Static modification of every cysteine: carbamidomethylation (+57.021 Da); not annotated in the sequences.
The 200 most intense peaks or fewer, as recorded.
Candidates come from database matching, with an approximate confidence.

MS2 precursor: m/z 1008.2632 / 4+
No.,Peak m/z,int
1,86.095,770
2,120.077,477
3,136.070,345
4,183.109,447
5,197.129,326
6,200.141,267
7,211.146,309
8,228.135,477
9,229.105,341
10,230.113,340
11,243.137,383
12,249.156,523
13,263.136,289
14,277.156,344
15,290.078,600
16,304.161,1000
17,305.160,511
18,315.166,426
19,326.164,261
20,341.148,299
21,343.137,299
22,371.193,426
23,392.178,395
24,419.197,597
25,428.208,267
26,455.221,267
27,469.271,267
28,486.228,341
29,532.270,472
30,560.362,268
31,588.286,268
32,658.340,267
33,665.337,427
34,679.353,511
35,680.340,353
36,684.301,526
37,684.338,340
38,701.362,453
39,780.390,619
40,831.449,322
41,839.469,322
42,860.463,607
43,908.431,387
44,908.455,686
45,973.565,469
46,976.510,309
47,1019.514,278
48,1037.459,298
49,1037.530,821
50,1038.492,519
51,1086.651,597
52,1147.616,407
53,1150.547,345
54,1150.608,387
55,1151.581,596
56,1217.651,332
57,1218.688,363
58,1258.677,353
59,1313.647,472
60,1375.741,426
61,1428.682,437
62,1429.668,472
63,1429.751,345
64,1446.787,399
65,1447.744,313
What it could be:
1) LNSTGEVPVLIHGENIICEATQIIDYLEQTFLDER 90%
Modifications: only the fixed ones | Molecular formula: C177H281N45O60S | Precursor mass error: +4.9 ppm | Cleavages seen: 12 of 34 | Source protein: Ganglioside-induced differentiation-associated protein 1 (GDAP1, Q8TB36) | Position in protein: 71-105 | Organism: Homo sapiens | Residues the ladder does not order: L1-N2, T4-V7, P8-E14, N15-I24, Y26-E28, E34-R35
Fragment annotation:
86.095  L/I immonium
200.141  a2
228.135  b2
304.161  y2
315.166  b3
371.193  int. LEQ
419.197  y3
455.221  b5-18
532.270  y4
560.362  int. PVLIH
679.353  y5
684.338  b7-17
701.362  b7
780.390  y6
908.455  y7
1313.647  y10
1428.682  y11
1429.751  b14-17
1446.787  b14

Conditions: Origin (species): Homo sapiens. Proteolysis was carried out with trypsin. The experiment used TripleTOF 5600 as its mass spectrometer.